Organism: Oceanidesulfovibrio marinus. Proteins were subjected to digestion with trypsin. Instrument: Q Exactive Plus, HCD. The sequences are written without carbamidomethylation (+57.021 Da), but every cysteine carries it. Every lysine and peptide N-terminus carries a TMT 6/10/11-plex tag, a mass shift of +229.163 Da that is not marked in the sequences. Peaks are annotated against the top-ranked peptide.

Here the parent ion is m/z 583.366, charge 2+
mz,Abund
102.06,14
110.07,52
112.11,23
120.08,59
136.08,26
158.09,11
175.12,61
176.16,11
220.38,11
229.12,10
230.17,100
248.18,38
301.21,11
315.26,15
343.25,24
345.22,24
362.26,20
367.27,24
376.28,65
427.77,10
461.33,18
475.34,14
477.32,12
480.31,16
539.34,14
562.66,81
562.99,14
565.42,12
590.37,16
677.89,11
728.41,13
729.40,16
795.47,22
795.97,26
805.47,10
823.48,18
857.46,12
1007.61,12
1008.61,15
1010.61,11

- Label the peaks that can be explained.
  102.06: immonium E; 110.07: immonium H; 158.09: y1-NH3; 175.12: y1; 230.17: whole tag; 315.26: a1; 343.25: b1; 345.22: y3; 480.31: b2; 805.47: y7-H2O; 823.48: y7

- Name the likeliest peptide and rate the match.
  1) LHIVEGLR: very strong, 98%

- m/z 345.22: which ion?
  The signal at m/z 345.22 corresponds to y3, namely the last 3 residues (GLR), charge 1+.